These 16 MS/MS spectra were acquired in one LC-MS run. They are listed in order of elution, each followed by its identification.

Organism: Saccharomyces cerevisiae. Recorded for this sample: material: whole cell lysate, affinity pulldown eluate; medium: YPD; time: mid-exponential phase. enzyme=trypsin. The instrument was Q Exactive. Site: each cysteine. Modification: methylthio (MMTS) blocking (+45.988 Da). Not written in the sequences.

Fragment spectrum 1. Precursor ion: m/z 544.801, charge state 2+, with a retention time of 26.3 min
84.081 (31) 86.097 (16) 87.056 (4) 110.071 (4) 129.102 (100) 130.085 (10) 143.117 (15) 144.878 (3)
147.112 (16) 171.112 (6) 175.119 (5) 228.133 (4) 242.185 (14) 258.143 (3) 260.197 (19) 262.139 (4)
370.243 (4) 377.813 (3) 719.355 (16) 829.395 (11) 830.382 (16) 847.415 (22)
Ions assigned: 84.081 (imm(K-NH3)); 86.097 (imm(L/I)); 87.056 (imm(N)); 129.102 (y1-H2O); 130.085 (y1-NH3); 147.112 (y1); 242.185 (b2); 260.197 (y2); 370.243 (b3); 719.355 (y6); 829.395 (b7); 830.382 (y7-NH3); 847.415 (y7)
Suggested sequence: LKQTENDLK
Est. probability: 0.99
Alternative assignments: none
Theoretical neutral mass: 1087.5873 Da
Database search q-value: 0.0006
Protein's organism: Saccharomyces cerevisiae

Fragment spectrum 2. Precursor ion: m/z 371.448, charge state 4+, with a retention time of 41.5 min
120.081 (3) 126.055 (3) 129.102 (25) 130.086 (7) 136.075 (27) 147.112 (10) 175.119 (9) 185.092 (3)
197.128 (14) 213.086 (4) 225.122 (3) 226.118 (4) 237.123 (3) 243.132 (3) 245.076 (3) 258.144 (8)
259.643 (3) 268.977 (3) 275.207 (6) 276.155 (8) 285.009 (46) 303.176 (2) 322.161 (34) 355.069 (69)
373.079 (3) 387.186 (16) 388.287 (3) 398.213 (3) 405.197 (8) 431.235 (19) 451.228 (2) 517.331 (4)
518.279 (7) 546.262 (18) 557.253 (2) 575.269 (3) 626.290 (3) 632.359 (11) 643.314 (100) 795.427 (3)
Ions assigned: 129.102 (y1-H2O); 130.086 (y1-NH3); 136.075 (imm(Y)); 147.112 (y1); 275.207 (y2); 388.287 (y3); 398.213 (y6^2); 517.331 (y4); 632.359 (y5); 795.427 (y6)
Suggested sequence: LDKETTYDEIKK
Est. probability: 0.90
Alternative assignments: none
Theoretical neutral mass: 1481.7613 Da
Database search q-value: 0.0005
Protein's organism: Saccharomyces cerevisiae

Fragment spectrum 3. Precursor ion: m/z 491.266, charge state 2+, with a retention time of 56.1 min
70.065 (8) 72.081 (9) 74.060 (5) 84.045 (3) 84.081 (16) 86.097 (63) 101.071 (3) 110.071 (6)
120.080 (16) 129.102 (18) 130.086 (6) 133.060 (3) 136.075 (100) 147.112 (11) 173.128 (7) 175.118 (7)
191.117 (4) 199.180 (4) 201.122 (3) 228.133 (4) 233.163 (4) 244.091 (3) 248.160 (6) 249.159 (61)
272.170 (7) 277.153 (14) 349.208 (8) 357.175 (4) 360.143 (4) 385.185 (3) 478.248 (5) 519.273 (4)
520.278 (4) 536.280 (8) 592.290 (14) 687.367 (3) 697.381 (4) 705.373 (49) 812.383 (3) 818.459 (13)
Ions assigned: 74.060 (imm(T)); 84.045 (imm(E-H2O)); 84.081 (imm(K-NH3)); 86.097 (imm(L/I)); 129.102 (y1-H2O); 130.086 (y1-NH3); 136.075 (imm(Y)); 147.112 (y1); 228.133 (LN internal); 244.091 (NE internal); 248.160 (y2); 249.159 (a2); 277.153 (b2); 349.208 (y3); 357.175 (LNE internal); 478.248 (y4); 592.290 (y5); 687.367 (y6-H2O); 705.373 (y6); 818.459 (y7)
Suggested sequence: YLLNETTK
Est. probability: 0.99
Alternative assignments: none
Theoretical neutral mass: 980.5179 Da
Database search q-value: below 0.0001
Protein's organism: Saccharomyces cerevisiae

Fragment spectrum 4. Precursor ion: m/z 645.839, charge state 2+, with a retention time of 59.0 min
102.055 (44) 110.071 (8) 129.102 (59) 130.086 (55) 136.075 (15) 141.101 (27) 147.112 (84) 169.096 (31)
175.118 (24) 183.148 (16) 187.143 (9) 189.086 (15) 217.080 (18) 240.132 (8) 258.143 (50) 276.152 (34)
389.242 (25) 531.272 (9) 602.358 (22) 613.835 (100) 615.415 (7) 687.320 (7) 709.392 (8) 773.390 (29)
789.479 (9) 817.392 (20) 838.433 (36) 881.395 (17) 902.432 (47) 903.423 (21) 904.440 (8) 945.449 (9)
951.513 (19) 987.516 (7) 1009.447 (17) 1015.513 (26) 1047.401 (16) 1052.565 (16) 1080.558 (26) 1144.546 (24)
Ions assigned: 102.055 (imm(E)); 129.102 (y1-H2O); 130.086 (y1-NH3); 147.112 (y1); 258.143 (y2-H2O); 276.152 (y2); 389.242 (y3); 531.272 (b4); 613.835 (p-CH4SO^2); 709.392 (b6-CH4SO); 773.390 (b6); 838.433 (b7-CH4SO); 902.432 (b7); 951.513 (b8-CH4SO); 987.516 (a8); 1015.513 (b8); 1080.558 (b9-CH4SO); 1144.546 (b9)
Suggested sequence: RINM(ox)IEELEK
Est. probability: 0.99
Alternative assignments: none
Theoretical neutral mass: 1289.6649 Da
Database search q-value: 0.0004
Protein's organism: Saccharomyces cerevisiae

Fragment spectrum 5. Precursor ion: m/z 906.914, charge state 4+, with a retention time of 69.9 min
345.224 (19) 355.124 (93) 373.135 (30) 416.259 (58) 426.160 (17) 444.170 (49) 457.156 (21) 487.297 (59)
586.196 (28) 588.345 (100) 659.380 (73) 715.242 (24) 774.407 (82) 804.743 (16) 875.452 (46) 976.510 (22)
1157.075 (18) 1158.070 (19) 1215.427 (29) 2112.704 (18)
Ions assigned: 345.224 (y3); 355.124 (b3-H2O); 373.135 (b3); 416.259 (y4); 426.160 (b4-H2O); 444.170 (b4); 457.156 (PDED internal); 487.297 (y5); 586.196 (PDEDE internal); 588.345 (y6); 659.380 (y7); 715.242 (PDEDEE internal); 774.407 (y8); 875.452 (y9); 976.510 (y10); 1157.075 (y23^2); 1215.427 (b11)
Suggested sequence: EDQAPDEDEEGPPPAM(ox)PARPTATTETTDATAAAVR
Est. probability: 0.90
Alternative assignments: none
Theoretical neutral mass: 3623.6169 Da
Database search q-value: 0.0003
Protein's organism: Saccharomyces cerevisiae

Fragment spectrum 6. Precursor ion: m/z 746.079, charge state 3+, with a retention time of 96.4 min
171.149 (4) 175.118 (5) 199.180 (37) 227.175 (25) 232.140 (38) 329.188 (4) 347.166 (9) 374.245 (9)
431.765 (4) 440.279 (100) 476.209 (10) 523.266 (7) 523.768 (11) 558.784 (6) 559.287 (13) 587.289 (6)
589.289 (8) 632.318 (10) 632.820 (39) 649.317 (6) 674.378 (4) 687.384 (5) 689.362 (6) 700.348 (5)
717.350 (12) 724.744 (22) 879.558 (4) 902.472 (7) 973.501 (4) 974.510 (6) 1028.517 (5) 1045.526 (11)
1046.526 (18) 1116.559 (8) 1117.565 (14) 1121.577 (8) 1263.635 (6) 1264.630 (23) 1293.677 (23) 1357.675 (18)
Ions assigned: 175.118 (y1); 199.180 (a2); 227.175 (b2); 232.140 (y2); 431.765 (y8-NH3^2); 440.279 (y8^2); 724.744 (p-CH4SO^3); 879.558 (y8); 1028.517 (b9); 1293.677 (b12-CH4SO); 1357.675 (b12)
Suggested sequence: IIM(ox)ATNRPDTLDPALLRPGR
Est. probability: 0.90
Alternative assignments: none
Theoretical neutral mass: 2235.2158 Da
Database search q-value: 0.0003
Protein's organism: Saccharomyces cerevisiae

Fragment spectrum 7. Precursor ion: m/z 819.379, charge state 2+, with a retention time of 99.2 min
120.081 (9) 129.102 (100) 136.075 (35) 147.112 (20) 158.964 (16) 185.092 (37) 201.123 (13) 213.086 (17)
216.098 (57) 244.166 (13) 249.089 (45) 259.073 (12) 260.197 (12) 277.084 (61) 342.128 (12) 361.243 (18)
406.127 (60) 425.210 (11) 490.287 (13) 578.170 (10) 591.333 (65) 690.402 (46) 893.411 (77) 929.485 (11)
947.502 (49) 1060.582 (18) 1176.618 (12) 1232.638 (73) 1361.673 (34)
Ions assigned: 129.102 (y1-H2O); 147.112 (y1); 201.123 (VT internal); 213.086 (b2-CH4SO); 249.089 (a2); 259.073 (b2-H2O); 260.197 (y2); 277.084 (b2); 342.128 (b3-CH4SO); 361.243 (y3); 406.127 (b3); 490.287 (y4); 578.170 (b5); 591.333 (y5); 690.402 (y6); 929.485 (y8-H2O); 947.502 (y8); 1060.582 (y9); 1232.638 (y11); 1361.673 (y12)
Suggested sequence: M(ox)EEGDLEQVTETLK
Est. probability: 0.99
Alternative assignments: none
Theoretical neutral mass: 1636.7502 Da
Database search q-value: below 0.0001
Protein's organism: Saccharomyces cerevisiae

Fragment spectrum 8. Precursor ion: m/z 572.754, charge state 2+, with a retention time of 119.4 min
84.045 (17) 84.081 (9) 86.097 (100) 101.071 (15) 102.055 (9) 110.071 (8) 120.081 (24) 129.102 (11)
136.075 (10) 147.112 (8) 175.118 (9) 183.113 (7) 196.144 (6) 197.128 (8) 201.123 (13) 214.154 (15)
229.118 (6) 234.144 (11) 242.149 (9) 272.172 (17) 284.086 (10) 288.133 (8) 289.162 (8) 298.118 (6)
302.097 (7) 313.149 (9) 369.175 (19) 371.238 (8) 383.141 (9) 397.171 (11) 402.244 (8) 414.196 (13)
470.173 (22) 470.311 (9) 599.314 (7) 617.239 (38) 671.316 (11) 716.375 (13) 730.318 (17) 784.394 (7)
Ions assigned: 84.045 (imm(E-H2O)); 84.081 (imm(K-NH3)); 86.097 (imm(L/I)); 102.055 (a1); 120.081 (imm(F)); 129.102 (y1-H2O); 147.112 (y1); 201.123 (DL-CO internal); 229.118 (DL internal); 234.144 (y2); 284.086 (b3-H2O); 302.097 (b3); 383.141 (y3); 397.171 (b4-H2O); 470.173 (y4); 617.239 (y5); 730.318 (y6)
Suggested sequence: EGDLLFSCSK
Est. probability: 0.99
Alternative assignments: none
Theoretical neutral mass: 1143.4940 Da
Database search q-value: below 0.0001
Protein's organism: Saccharomyces cerevisiae

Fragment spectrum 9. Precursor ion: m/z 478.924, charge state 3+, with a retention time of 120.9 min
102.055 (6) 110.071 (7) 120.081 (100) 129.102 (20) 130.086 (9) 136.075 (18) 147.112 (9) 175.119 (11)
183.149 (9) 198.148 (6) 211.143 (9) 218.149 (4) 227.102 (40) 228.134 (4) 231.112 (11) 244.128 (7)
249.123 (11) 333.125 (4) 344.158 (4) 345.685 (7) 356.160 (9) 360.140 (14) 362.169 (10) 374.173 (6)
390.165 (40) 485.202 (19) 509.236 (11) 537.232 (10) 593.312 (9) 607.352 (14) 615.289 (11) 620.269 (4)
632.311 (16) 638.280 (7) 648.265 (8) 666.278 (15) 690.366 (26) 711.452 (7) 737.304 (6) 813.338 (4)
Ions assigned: 120.081 (b2-H2O^2); 129.102 (y1-H2O); 130.086 (y1-NH3); 147.112 (y1); 218.149 (y2); 345.685 (y6^2); 360.140 (PIC internal); 593.312 (y5); 615.289 (b6-NH3); 632.311 (b6); 690.366 (y6)
Suggested sequence: KQGFGNLPICIAK
Est. probability: 0.90
Alternative assignments: none
Theoretical neutral mass: 1433.7523 Da
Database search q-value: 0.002
Protein's organism: Saccharomyces cerevisiae

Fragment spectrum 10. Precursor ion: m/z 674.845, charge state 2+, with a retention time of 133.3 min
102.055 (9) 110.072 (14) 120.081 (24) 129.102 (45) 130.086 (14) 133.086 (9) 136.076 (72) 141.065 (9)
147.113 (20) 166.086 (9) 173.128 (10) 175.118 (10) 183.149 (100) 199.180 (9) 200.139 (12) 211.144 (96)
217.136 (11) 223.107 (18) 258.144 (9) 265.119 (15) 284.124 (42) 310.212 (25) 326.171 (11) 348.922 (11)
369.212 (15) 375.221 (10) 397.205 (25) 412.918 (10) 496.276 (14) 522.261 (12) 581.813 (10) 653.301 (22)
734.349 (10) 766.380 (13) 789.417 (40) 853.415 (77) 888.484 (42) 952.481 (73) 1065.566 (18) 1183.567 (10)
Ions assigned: 102.055 (imm(E)); 129.102 (y1-H2O); 130.086 (y1-NH3); 147.113 (y1); 258.144 (y2-H2O); 284.124 (b3); 310.212 (PLV internal); 326.171 (DPL internal); 369.212 (a4); 375.221 (y3); 397.205 (b4); 496.276 (b5); 522.261 (y4); 581.813 (y10^2); 653.301 (y5); 766.380 (y6); 789.417 (y7-CH4SO); 853.415 (y7); 888.484 (y8-CH4SO); 952.481 (y8); 1065.566 (y9)
Suggested sequence: ADPLVSLMM(ox)VEK
Est. probability: 0.90
Alternative assignments: ADPLVSLM(ox)MVEK, 0.05
These differ only in where the modification sits.
Theoretical neutral mass: 1347.6778 Da
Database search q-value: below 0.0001
Protein's organism: Saccharomyces cerevisiae

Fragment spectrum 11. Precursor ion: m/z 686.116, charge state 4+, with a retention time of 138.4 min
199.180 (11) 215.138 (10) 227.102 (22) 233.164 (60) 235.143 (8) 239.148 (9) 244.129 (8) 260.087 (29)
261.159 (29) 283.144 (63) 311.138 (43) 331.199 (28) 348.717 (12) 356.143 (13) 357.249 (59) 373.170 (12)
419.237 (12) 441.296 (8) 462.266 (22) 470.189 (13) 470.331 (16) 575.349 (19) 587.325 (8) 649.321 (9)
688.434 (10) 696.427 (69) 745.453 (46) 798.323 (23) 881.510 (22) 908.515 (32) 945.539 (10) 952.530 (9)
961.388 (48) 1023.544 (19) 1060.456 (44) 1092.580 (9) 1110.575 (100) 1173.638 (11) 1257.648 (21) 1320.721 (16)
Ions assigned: 348.717 (y6^2); 356.143 (PEE internal); 357.249 (y3); 470.189 (PEEN internal); 470.331 (y4); 587.325 (b10^2); 696.427 (y6); 881.510 (y8); 945.539 (b8); 952.530 (y9); 1173.638 (b10); 1320.721 (b11)
Suggested sequence: KLKVDFVDVEFPEENAGQPEIPLK
Est. probability: 0.90
Alternative assignments: none
Theoretical neutral mass: 2740.4323 Da
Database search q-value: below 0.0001
Protein's organism: Saccharomyces cerevisiae

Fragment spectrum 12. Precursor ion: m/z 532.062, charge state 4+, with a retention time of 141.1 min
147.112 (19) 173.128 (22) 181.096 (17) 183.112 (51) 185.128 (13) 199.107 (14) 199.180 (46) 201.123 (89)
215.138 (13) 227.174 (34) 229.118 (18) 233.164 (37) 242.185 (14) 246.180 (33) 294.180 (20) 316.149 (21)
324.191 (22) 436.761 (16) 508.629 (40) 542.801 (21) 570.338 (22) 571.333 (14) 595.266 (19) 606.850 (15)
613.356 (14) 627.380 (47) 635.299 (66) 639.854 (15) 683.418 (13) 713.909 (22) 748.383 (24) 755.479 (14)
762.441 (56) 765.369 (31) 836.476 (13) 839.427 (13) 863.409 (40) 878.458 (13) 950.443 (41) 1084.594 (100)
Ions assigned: 147.112 (y1); 201.123 (a2); 229.118 (b2); 246.180 (y2); 324.191 (b3-H2O); 436.761 (y7^2); 508.629 (y13^3); 542.801 (y9^2); 606.850 (y10^2); 713.909 (y12^2); 762.441 (y13^2); 1084.594 (y9)
Suggested sequence: EVLLFPTLKPDVLREEVK
Est. probability: 0.90
Alternative assignments: none
Theoretical neutral mass: 2124.2194 Da
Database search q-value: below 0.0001
Protein's organism: Saccharomyces cerevisiae

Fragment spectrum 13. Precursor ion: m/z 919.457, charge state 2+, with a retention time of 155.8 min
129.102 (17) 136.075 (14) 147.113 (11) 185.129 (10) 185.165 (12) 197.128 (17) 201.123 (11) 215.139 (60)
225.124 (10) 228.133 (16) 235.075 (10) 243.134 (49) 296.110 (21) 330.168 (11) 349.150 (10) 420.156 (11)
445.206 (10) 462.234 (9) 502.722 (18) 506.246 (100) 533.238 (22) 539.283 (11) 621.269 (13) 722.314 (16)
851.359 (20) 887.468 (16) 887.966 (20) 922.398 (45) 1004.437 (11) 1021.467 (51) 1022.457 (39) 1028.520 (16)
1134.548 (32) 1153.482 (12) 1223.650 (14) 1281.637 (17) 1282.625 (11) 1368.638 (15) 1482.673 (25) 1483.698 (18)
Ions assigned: 129.102 (y1-H2O); 147.113 (y1); 215.139 (a2); 225.124 (b2-H2O); 228.133 (IN internal); 243.134 (b2); 296.110 (y2); 349.150 (NSF internal); 462.234 (INSF internal); 502.722 (y9-NH3^2); 506.246 (y4); 539.283 (b5-H2O); 621.269 (y5); 722.314 (y6); 851.359 (y7); 922.398 (y8); 1004.437 (y9-NH3); 1021.467 (y9); 1134.548 (y10); 1281.637 (y11); 1368.638 (y12); 1482.673 (y13)
Suggested sequence: EIINSFIVAETDPICK
Est. probability: 0.99
Alternative assignments: none
Theoretical neutral mass: 1836.9002 Da
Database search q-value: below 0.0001
Protein's organism: Saccharomyces cerevisiae

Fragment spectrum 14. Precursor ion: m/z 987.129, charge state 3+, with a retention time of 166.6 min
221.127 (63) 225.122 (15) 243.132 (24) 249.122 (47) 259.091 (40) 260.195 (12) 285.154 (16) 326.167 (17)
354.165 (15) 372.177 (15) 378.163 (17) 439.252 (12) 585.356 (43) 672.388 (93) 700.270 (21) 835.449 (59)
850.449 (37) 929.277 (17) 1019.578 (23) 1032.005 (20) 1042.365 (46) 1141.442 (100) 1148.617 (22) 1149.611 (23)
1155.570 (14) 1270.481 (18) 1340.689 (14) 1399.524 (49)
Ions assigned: 225.122 (EL-H2O internal); 243.132 (EL internal); 259.091 (EE internal); 326.167 (PDL internal); 354.165 (EEL-H2O internal); 372.177 (EEL internal); 439.252 (PDLL internal); 672.388 (y6); 700.270 (b11^2); 835.449 (y7); 929.277 (b7); 1019.578 (y9); 1042.365 (b8); 1141.442 (b9); 1148.617 (y10); 1149.611 (y10+i); 1270.481 (b10); 1399.524 (b11)
Suggested sequence: (ac)-M(ox)DDDHEQLVEELEAVEAIYPDLLSK
Est. probability: 0.90
Alternative assignments: none
Theoretical neutral mass: 2958.3692 Da
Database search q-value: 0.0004
Protein's organism: Saccharomyces cerevisiae

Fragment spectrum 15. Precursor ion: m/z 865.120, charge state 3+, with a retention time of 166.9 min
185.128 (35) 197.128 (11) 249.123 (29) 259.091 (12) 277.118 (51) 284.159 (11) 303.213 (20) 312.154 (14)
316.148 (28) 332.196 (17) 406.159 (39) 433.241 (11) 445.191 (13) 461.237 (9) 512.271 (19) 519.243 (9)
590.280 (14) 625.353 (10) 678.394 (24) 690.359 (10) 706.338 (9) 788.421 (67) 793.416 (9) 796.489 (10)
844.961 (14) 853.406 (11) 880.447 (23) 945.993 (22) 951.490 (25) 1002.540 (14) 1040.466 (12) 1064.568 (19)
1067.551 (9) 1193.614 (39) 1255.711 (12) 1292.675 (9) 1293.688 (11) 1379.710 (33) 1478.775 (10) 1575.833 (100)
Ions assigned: 185.128 (b2); 197.128 (PV internal); 249.123 (FE-CO internal); 259.091 (EE internal); 277.118 (FE internal); 284.159 (PVS internal); 303.213 (y2); 316.148 (LSD internal); 332.196 (b3); 406.159 (FEE internal); 433.241 (a4); 445.191 (ELSD internal); 461.237 (b4); 512.271 (PVSVE internal); 519.243 (IFEE internal); 590.280 (b5); 625.353 (PVSVEL internal); 678.394 (y5); 690.359 (y12^2); 788.421 (y14^2); 793.416 (y6); 844.961 (y15^2); 880.447 (y7); 945.993 (y17^2); 951.490 (y8); 1002.540 (y18^2); 1064.568 (y9); 1193.614 (y10); 1292.675 (y11); 1293.688 (y11+i); 1379.710 (y12); 1478.775 (y13); 1575.833 (y14)
Suggested sequence: AIFEELSDIPVSVELASDFLDRK
Est. probability: 0.99
Alternative assignments: none
Theoretical neutral mass: 2592.3323 Da
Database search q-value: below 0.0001
Protein's organism: Saccharomyces cerevisiae

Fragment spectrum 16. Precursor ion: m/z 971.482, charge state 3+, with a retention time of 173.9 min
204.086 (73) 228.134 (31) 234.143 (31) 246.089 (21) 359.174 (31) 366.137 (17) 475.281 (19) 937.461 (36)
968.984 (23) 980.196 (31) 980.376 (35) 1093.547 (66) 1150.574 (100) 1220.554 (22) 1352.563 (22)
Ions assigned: 234.143 (y2); 246.089 (b2); 359.174 (b3); 475.281 (y5); 937.461 (y9); 1093.547 (y11); 1150.574 (y12); 1352.563 (b13)
Suggested sequence: NMITGTSQADCAILIIAGGVGEFEAGISK
Est. probability: 0.90
Alternative assignments: none
Theoretical neutral mass: 2911.4130 Da
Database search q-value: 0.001
Protein's organism: Saccharomyces cerevisiae